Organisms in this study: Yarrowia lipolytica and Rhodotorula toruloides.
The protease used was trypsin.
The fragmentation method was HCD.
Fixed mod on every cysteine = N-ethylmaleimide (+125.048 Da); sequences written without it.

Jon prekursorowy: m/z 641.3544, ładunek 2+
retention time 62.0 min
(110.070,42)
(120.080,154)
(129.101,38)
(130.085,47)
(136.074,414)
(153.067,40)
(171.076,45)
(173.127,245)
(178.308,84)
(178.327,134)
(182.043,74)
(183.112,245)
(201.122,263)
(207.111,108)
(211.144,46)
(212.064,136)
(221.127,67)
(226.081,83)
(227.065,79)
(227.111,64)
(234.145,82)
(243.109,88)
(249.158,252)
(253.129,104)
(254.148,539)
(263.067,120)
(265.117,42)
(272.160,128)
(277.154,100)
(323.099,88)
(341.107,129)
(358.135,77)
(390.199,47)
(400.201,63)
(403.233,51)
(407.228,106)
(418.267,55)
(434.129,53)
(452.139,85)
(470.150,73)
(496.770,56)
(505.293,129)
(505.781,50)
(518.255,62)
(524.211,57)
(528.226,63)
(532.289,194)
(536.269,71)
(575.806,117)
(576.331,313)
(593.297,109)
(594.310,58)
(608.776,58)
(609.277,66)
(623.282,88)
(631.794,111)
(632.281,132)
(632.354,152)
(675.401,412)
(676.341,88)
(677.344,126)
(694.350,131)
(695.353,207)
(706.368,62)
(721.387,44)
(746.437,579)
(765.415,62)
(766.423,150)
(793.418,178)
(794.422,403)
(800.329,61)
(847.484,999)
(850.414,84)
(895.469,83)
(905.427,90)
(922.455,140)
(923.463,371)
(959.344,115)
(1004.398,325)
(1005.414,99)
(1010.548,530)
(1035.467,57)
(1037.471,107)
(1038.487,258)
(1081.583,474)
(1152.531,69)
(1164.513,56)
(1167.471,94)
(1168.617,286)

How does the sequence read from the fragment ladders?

A precursor at m/z 641.3544 with charge 2+ means a neutral mass of 1280.694 Da.

The y series goes from the C-terminus, and its starting value is water plus a proton (19.018):
y2 234.145: +215.127 = possibly K + S
y4 418.267: +184.122 = possibly A + L/I
y5 505.293: +87.026 = S
y6 576.331: +71.038 = A
y7 675.401: +99.070 = V
y8 746.437: +71.036 = A
y9 847.484: +101.047 = T
y10 1010.548: +163.064 = Y
y11 1081.583: +71.035 = A
y12 1168.617: +87.034 = S
Remainder from the last y ion to MH+: 113.08 = L/I

The b ladder begins at 1.007 (a proton) and is read from the N-terminus:
b2 201.122: +200.115 = possibly L/I + S, or T + V
b3 272.160: +71.038 = A
b5 536.269: +264.109 = possibly T + Y
b7 706.368: +170.099 = possibly A + V, or G + L/I

Reading, N- to C-terminus: LSAYTAVAS[184.122 Da][215.127 Da] (unresolved stretches are given as masses). L is written for L/I.

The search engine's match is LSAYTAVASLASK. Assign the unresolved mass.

LA accounts for the 184.122 gap (calc. 184.121).
SK accounts for the 215.127 gap (calc. 215.127).
Whole peptide: calculated 1280.698 Da, measured 1280.694.

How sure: 99%
Matched peaks:
y1-H2O	129.101
y1-NH3	130.085
imm. Y	136.074
a2	173.127
b2-H2O	183.112
b2	201.122
y2	234.145
b3-H2O	254.148
internal-YT	265.117
b3	272.160
y4	418.267
y10-H2O++	496.770
y5	505.293
y10++	505.781
b5-H2O	518.255
y11-H2O++	532.289
b5	536.269
y12-H2O++	575.806
y6	576.331
p-H2O++	632.354
y7	675.401
b7	706.368
y8	746.437
y9	847.484
y10	1010.548
y11	1081.583
y12	1168.617